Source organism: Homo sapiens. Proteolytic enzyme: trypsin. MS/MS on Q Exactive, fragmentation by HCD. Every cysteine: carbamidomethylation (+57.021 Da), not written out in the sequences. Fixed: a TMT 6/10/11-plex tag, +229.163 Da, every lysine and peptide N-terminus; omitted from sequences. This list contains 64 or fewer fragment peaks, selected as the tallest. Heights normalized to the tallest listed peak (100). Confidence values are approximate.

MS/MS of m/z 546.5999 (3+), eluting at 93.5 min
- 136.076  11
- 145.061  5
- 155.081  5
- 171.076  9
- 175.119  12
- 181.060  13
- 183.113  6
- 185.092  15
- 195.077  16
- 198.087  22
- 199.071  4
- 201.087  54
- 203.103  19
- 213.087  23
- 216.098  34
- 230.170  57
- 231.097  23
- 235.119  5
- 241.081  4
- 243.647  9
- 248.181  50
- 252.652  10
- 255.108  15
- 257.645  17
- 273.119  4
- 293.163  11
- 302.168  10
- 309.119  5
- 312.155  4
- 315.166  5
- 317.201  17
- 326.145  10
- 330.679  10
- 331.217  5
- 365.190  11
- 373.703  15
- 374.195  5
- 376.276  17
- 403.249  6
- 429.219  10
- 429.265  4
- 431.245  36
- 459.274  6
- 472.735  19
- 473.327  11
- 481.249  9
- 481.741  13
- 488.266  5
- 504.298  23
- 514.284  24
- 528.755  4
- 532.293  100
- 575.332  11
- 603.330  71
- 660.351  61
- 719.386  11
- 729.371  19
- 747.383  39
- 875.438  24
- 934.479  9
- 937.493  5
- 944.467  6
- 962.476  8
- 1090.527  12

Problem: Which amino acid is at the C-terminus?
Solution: That is alanine (A).

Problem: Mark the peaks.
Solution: 317.20 is b1, 431.25 is b2, 532.29 is b3, 603.33 is b4, 660.35 is b5, 747.38 is b6, 875.44 is b7, 962.48 is b8, 1090.53 is b9, 201.09 is y2-18, 514.28 is b3-18, 729.37 is b6-18, 944.47 is b8-18, 403.25 is a2, 504.30 is a3, 575.33 is a4, 719.39 is a6, 934.48 is a8, 145.06 is internal GS, 198.09 is internal NT-18, 203.10 is internal ET-28, 213.09 is internal ET-18, 216.10 is internal NT, 231.10 is internal ET, 255.11 is internal GSQ-18, 273.12 is internal GSQ, 315.17 is internal SQV, 230.17 is tag ion

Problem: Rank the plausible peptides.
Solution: SNTAGSQSQVETEA
Conf.: almost certain, 99%

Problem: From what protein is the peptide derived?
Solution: Peptidyl-prolyl cis-trans isomerase FKBP4 (FKBP4, Q02790), residues 446 to 459.